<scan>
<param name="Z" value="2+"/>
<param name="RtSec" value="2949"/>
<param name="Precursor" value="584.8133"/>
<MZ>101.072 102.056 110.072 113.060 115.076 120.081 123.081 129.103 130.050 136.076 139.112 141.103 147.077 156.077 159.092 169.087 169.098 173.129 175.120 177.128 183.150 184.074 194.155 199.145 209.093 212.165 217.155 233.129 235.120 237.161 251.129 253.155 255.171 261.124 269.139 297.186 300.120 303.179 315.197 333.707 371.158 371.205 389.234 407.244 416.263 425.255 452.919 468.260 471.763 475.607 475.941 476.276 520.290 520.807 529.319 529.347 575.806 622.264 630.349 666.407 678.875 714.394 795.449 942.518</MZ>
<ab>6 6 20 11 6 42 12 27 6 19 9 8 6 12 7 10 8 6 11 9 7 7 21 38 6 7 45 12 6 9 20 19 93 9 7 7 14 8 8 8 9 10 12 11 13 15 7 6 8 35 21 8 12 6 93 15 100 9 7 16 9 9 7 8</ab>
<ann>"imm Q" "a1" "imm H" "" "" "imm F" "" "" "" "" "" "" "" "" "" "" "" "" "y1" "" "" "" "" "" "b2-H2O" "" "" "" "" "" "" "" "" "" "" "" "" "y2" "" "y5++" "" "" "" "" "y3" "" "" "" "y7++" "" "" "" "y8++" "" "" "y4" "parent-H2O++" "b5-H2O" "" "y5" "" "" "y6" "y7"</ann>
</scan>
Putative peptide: EPFEHLLQR
Certainty: 0.99
Also possible: none found
Modifications: none
Elemental formula: C53H81N15O15
Theoretical neutral mass: 1167.6037 Da
Share of listed intensity explained: 29%
Backbone bonds with an ion: 8 of 8
Protein match: Protachykinin-1 (Tac1, P41539)
Species: Mus musculus
Precursor neutral mass: 1167.612 Da
Order not fixed by the main ion series: none

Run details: Biological source: Mus musculus. A protease was not used on the sample before the peptides were measured. MS2 fragmentation method: HCD.